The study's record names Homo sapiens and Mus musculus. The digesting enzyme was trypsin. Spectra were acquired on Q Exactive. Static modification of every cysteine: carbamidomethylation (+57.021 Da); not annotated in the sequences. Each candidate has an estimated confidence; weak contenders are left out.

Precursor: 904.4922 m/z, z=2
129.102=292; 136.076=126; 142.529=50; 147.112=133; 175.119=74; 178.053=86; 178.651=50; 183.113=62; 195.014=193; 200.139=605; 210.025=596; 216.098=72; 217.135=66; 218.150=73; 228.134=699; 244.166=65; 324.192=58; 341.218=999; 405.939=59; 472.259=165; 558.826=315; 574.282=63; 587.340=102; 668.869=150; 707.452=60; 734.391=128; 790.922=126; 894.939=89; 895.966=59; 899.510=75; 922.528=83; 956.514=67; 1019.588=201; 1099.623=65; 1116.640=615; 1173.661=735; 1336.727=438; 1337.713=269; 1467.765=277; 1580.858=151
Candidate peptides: {"NILMYGPPGTGKTLFAK": 0.99}
PTMs: none
Chemical formula: C84H134N20O22S
Calculated monoisotopic mass: 1806.9702 Da
Intensity explained: 78%
Protein: ATPase family AAA domain-containing protein 3A (ATAD3A, Q9NVI7)
Location: 347-363
Taxon: Homo sapiens
Residues whose order the peaks leave open: N1-I2, G9-G11, K12-F15
Matched peaks:
y1-H2O 129.102
imm. Y 136.076
y1 147.112
a2 200.139
int. GTG 216.098
y2 218.150
b2 228.134
b3-NH3 324.192
b3 341.218
b4 472.259
y11++ 558.826
y12++ 587.340
y13++ 668.869
y6 707.452
y14++ 734.391
y15++ 790.922
p-NH3++ 895.966
y9 922.528
y10 1019.588
y11-NH3 1099.623
y11 1116.640
y12 1173.661
y13 1336.727
y14 1467.765
y15 1580.858